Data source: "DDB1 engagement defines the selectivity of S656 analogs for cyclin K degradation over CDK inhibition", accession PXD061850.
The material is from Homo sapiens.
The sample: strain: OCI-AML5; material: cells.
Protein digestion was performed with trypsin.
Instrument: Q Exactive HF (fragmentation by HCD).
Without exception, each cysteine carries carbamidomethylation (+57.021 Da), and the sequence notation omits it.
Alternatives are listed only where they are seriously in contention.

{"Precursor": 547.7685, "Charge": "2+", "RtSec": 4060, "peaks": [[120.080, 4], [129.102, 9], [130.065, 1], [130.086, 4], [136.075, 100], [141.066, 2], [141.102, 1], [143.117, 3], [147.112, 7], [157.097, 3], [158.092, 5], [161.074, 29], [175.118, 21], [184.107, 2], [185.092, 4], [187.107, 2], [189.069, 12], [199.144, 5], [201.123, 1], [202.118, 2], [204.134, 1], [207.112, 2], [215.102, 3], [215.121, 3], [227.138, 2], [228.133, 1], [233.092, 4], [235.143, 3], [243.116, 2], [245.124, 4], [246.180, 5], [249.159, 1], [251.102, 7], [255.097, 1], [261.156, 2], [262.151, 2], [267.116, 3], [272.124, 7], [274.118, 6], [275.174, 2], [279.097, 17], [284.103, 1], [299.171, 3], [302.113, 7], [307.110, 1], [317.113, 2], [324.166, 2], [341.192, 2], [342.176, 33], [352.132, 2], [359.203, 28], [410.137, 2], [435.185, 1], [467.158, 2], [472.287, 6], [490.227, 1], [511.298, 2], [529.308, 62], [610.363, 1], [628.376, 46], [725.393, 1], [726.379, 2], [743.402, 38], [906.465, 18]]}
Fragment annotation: 175.118 -> y1, 262.151 -> y2, 359.203 -> y3, 472.287 -> y4, 529.308 -> y5, 628.376 -> y6, 743.402 -> y7, 906.465 -> y8, 189.069 -> b2, 352.132 -> b3, 467.158 -> b4, 158.092 -> y1-NH3, 245.124 -> y2-NH3, 341.192 -> y3-H2O, 342.176 -> y3-NH3, 511.298 -> y5-H2O, 610.363 -> y6-H2O, 725.393 -> y7-H2O, 726.379 -> y7-NH3, 161.074 -> a2, 129.102 -> int(VG-CO), 157.097 -> int(VG), 185.092 -> int(PS), 187.107 -> int(DV-CO), 215.102 -> int(DV), 251.102 -> int(YD-CO), 272.124 -> int(DVG), 279.097 -> int(YD), 410.137 -> int(MYD), 435.185 -> int(YDVG), 136.075 -> Y immonium
Rank 1: GMYDVGLPSR, very high
Mods: none
Precursor error: -0.2 ppm
Matched intensity: 84%
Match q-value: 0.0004
From protein: UDP-N-acetylhexosamine pyrophosphorylase (UAP1, Q16222)
Location: 123-132
Protein's organism: Homo sapiens
Observed mass: 1093.522 Da